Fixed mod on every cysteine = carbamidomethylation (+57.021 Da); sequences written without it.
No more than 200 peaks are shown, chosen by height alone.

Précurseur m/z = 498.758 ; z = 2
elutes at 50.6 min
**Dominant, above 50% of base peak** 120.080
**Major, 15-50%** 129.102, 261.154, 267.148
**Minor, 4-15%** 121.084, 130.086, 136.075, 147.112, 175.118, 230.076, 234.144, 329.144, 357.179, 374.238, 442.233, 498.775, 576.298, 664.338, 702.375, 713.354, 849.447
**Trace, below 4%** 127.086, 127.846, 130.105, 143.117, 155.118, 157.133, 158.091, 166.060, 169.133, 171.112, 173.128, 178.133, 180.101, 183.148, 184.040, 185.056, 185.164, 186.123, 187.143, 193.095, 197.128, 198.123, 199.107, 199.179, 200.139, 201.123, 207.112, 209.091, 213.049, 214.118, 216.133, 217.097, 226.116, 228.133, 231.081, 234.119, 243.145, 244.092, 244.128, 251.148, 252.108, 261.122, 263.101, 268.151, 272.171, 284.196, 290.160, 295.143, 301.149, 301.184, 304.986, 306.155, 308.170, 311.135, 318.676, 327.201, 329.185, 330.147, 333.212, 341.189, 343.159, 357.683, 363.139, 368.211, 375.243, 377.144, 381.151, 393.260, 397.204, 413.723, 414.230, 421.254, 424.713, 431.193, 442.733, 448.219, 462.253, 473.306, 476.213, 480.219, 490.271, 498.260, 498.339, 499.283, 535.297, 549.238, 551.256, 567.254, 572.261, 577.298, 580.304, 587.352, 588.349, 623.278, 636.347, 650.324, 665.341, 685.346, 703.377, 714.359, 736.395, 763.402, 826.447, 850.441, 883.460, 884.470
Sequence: FFDNVINK, 0.99
Mods: none | Calculated monoisotopic mass: 995.5076 Da | Share of listed intensity explained: 61% | Organism: Mus musculus | Order not shown by the fragments: none
Fragment ions:
120.080	immonium F
121.084	immonium F isotope
129.102	y1-H2O
130.086	y1-NH3
130.105	y1-H2O isotope
147.112	y1
186.123	internal NV-CO
200.139	internal IN-CO
214.118	internal NV
228.133	internal IN
230.076	internal DN
231.081	internal DN isotope
243.145	y2-H2O
244.128	y2-NH3
261.154	y2
263.101	internal FD
267.148	a2
268.151	a2 isotope
295.143	b2
327.201	internal NVI
329.144	internal DNV
330.147	internal DNV isotope
374.238	y3
375.243	y3 isotope
377.144	internal FDN
473.306	y4
476.213	internal FDNV
587.352	y5
623.278	b5
685.346	y6-NH3
702.375	y6
703.377	y6 isotope
849.447	y7

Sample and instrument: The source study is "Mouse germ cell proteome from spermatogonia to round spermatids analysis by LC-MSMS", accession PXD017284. The sample was taken from Mus musculus. Experimental condition: material: male germ cells; fraction: fraction 4. The proteins were cleaved with trypsin. Precursors were fragmented using HCD; instrument: Q Exactive HF.